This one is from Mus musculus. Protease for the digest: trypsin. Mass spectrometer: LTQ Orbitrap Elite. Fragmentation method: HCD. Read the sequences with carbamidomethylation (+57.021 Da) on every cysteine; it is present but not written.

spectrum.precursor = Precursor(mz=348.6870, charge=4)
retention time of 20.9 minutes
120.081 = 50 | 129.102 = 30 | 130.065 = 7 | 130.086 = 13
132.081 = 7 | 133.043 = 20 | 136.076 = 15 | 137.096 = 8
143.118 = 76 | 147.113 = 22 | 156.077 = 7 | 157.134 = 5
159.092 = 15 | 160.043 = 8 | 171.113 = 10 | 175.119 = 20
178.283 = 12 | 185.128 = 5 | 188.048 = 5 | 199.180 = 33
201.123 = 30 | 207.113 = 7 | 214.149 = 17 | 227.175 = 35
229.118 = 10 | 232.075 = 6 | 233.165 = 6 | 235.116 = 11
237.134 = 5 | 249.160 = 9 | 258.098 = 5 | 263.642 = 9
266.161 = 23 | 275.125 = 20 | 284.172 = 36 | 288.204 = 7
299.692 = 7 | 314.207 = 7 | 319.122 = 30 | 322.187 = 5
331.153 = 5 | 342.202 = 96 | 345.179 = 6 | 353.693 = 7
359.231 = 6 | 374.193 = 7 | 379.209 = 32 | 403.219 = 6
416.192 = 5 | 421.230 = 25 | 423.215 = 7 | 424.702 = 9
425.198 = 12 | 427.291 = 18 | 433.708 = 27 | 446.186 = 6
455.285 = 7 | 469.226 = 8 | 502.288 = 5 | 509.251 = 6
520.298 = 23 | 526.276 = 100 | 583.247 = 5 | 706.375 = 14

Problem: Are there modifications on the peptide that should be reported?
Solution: No, there is none to report.

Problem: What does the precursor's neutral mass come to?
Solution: Take the m/z, subtract 1.00728, multiply what remains by 4, and you get 1390.719 Da.

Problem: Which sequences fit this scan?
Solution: ILDIACWVHHK
Conf.: almost certain

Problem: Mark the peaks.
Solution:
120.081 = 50 ? | 129.102 = 30 y1-H2O | 130.065 = 7 ? | 130.086 = 13 y1-NH3
132.081 = 7 ? | 133.043 = 20 Imm-C(cam) | 136.076 = 15 ? | 137.096 = 8 ?
143.118 = 76 ? | 147.113 = 22 y1 | 156.077 = 7 ? | 157.134 = 5 ?
159.092 = 15 Imm-W | 160.043 = 8 ? | 171.113 = 10 ? | 175.119 = 20 ?
178.283 = 12 ? | 185.128 = 5 ? | 188.048 = 5 ? | 199.180 = 33 a2
201.123 = 30 ? | 207.113 = 7 ? | 214.149 = 17 ? | 227.175 = 35 b2
229.118 = 10 ? | 232.075 = 6 ? | 233.165 = 6 ? | 235.116 = 11 ?
237.134 = 5 ? | 249.160 = 9 ? | 258.098 = 5 ? | 263.642 = 9 ?
266.161 = 23 y2-H2O | 275.125 = 20 ? | 284.172 = 36 y2 | 288.204 = 7 ?
299.692 = 7 ? | 314.207 = 7 a3 | 319.122 = 30 ? | 322.187 = 5 ?
331.153 = 5 ? | 342.202 = 96 b3 | 345.179 = 6 y5-NH3(2+) | 353.693 = 7 y5(2+)
359.231 = 6 ? | 374.193 = 7 VHH internal | 379.209 = 32 ? | 403.219 = 6 y3-H2O
416.192 = 5 ? | 421.230 = 25 y3 | 423.215 = 7 WVH internal | 424.702 = 9 ?
425.198 = 12 y6-NH3(2+) | 427.291 = 18 a4 | 433.708 = 27 y6(2+) | 446.186 = 6 CWV internal
455.285 = 7 b4 | 469.226 = 8 y7(2+) | 502.288 = 5 y4-H2O | 509.251 = 6 ?
520.298 = 23 y4 | 526.276 = 100 ? | 583.247 = 5 CWVH internal | 706.375 = 14 y5

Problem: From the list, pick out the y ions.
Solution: y1, y2, y3, y4, y5, y6 and y7.